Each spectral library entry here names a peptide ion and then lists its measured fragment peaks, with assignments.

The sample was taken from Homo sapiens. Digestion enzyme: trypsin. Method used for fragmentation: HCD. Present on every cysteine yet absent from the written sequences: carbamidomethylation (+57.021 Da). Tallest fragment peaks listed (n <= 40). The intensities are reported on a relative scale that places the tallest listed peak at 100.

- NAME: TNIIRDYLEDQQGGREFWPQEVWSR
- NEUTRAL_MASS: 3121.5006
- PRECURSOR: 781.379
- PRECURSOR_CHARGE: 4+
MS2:
- 120.08, 27 <imm(F)>
- 130.06, 15
- 136.08, 9 <imm(Y)>
- 159.09, 74 <imm(W)>
- 216.10, 40 <b2>
- 226.12, 26 <int PQ>
- 329.18, 13 <b3>
- 350.13, 13
- 355.16, 14 <int PQE>
- 424.73, 10
- 442.71, 14 <y7-NH3 2+>
- 448.23, 24 <y3>
- 451.23, 77 <y7 2+>
- 547.30, 30 <y4>
- 676.34, 56 <y5>
- 713.39, 9 <b6>
- 787.37, 9 <y6-NH3>
- 804.40, 32 <y6>
- 817.39, 60 <y13 2+>
- 823.42, 20
- 876.45, 20 <b7>
- 881.42, 33 <y14 2+>
- 901.45, 100 <y7>
- 932.11, 10 <y22 3+>
- 936.94, 13 <y15-NH3 2+>
- 944.95, 19 <b16 2+>
- 945.45, 36 <y15 2+>
- 952.46, 13
- 969.81, 13 <y23 3+>
- 989.54, 22 <b8>
- 1002.97, 19 <y16 2+>
- 1004.49, 18
- 1018.49, 59 <b17 2+>
- 1067.49, 10 <y17 2+>
- 1067.99, 16 <y17 2+ isotope>
- 1097.53, 33
- 1103.02, 11 <b18-NH3 2+>
- 1111.53, 65 <b18 2+>
- 1118.58, 21 <b9>
- 1233.61, 22 <b10>
//
Reliability: 99%

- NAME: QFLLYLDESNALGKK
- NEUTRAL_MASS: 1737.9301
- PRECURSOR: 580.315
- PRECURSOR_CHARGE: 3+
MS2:
- 102.06, 20 <imm(E)>
- 120.08, 28 <imm(F)>
- 129.10, 39 <y1-H2O>
- 136.08, 96 <imm(Y)>
- 147.11, 25 <y1>
- 157.13, 35 <int AL-CO>
- 185.13, 20 <int AL>
- 186.12, 16 <int GK>
- 199.18, 23 <int LL-CO>
- 227.17, 18 <int LL>
- 229.12, 15 <int LD>
- 231.11, 45
- 245.08, 16 <int DE>
- 248.14, 22 <a2>
- 249.16, 73 <int LY-CO>
- 258.12, 17 <b2-H2O>
- 276.13, 17 <b2>
- 277.15, 31 <int LY>
- 332.23, 34 <y3>
- 371.21, 20 <b3-H2O>
- 372.19, 32 <b3-NH3>
- 389.21, 23 <b3>
- 445.31, 26 <y4>
- 484.29, 52 <b4-H2O>
- 485.28, 18 <b4-NH3>
- 516.35, 17 <y5>
- 537.79, 36 <y10 2+>
- 574.31, 20 <prec-H2O 3+>
- 574.65, 24 <prec-H2O 3+ isotope>
- 619.32, 63 <y11 2+>
- 630.39, 23 <y6>
- 647.35, 46 <b5-H2O>
- 675.86, 26 <y12 2+>
- 717.42, 54 <y7>
- 759.52, 25
- 763.52, 23
- 846.46, 34 <y8>
- 875.46, 15 <b7-H2O>
- 961.49, 100 <y9>
- 1074.57, 33 <y10>
//
Reliability: 99%

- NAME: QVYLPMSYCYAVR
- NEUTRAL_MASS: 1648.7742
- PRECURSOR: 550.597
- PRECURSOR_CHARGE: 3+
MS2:
- 101.07, 8 <a1>
- 104.05, 9 <imm(M)>
- 119.05, 5
- 120.08, 6
- 133.04, 11 <imm(C(cam))>
- 136.08, 100 <imm(Y)>
- 169.10, 7
- 175.12, 15 <y1>
- 181.10, 6
- 183.11, 8
- 185.13, 5
- 201.10, 5
- 201.12, 6
- 213.09, 8
- 223.11, 10
- 228.13, 8 <b2>
- 244.16, 5
- 249.16, 20
- 274.19, 7 <y2>
- 298.12, 6
- 345.22, 15 <y3>
- 373.19, 6 <b3-H2O>
- 374.17, 6 <b3-NH3>
- 391.20, 14 <b3>
- 433.25, 6
- 486.27, 13 <b4-H2O>
- 487.26, 6
- 504.28, 21 <b4>
- 508.29, 42 <y4>
- 546.34, 17
- 566.81, 13
- 601.33, 7 <b5>
- 623.36, 18
- 668.32, 50 <y5>
- 678.87, 13
- 686.36, 13
- 687.38, 31
- 758.42, 13
- 831.38, 17 <y6>
- 918.41, 31 <y7>
//
Reliability: 99%

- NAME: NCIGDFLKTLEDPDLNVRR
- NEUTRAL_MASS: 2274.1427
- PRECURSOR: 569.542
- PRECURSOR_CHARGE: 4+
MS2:
- 120.08, 19 <imm(F)>
- 129.10, 19
- 132.08, 28
- 136.07, 5
- 137.12, 34
- 175.12, 6 <y1>
- 193.10, 7
- 217.13, 8
- 235.11, 6
- 245.13, 5
- 246.13, 10
- 247.08, 5 <a2>
- 275.08, 23 <b2>
- 312.10, 5
- 320.12, 10 <int GDF>
- 329.21, 29 <y5 2+>
- 426.74, 5 <y7-NH3 2+>
- 433.21, 5 <int IGDF>
- 435.25, 100 <y7 2+>
- 485.93, 5 <y12 3+>
- 492.76, 7 <y8 2+>
- 538.52, 5
- 557.28, 11 <y9 2+>
- 572.65, 9 <y14 3+>
- 587.30, 5
- 613.83, 10 <y10 2+>
- 630.00, 43 <y16 3+>
- 664.35, 30 <y11 2+>
- 667.69, 22 <y17 3+>
- 684.36, 5
- 728.40, 16 <y12 2+>
- 784.93, 7 <y13 2+>
- 829.46, 5
- 869.49, 5 <y7>
- 894.98, 5
- 918.44, 5
- 944.49, 5 <y16 2+>
- 945.01, 7
- 1019.50, 7
- 1133.59, 5
//
Reliability: 99%